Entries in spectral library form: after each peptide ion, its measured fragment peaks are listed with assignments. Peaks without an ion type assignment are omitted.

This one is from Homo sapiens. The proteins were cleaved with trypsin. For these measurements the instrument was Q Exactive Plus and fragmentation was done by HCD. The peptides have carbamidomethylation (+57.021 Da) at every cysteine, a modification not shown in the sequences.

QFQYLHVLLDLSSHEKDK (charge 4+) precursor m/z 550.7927
101.071 313 <a1>
110.071 999 <Imm-H>
120.081 927 <Imm-F>
129.102 530 <y1-18>
130.086 233 <y1-17>
136.076 297 <Imm-Y>
147.113 283 <y1>
173.128 150 <internal LS-28>
185.165 148 <internal VL-28>
199.180 182 <internal LL-28>
201.123 174 <internal LS>
209.140 140 <internal HV-28>
213.160 131 <internal VL>
223.155 82 <internal LH-28>
227.175 81 <internal LL>
229.118 137 <internal LD>
237.134 127 <internal HV>
248.139 97 <a2>
251.151 171 <internal LH>
259.107 193 <b2-17>
262.139 118 <y2>
276.135 133 <b2>
342.202 90 <internal LLD>
350.218 91 <internal LHV>
372.186 86 <y6^2+>
387.162 145 <b3-17>
390.235 92 <y3>
400.197 273 <b6-18^2+>
414.213 106 <internal YLH>
415.703 89 <y7^2+>
449.731 144 <b7-18^2+>
472.244 191 <y8^2+>
506.273 109 <b8-18^2+>
507.606 203 <y13^3+>
519.276 117 <y4>
529.758 85 <y9^2+>
586.299 156 <y10^2+>
620.327 176 <b10-18^2+>
642.843 144 <y11^2+>
656.336 100 <y5>
662.328 241 <b5-18>
692.378 146 <y12^2+>
743.366 154 <y6>
830.397 238 <y7>
1058.508 161 <y9>
Probability: 99%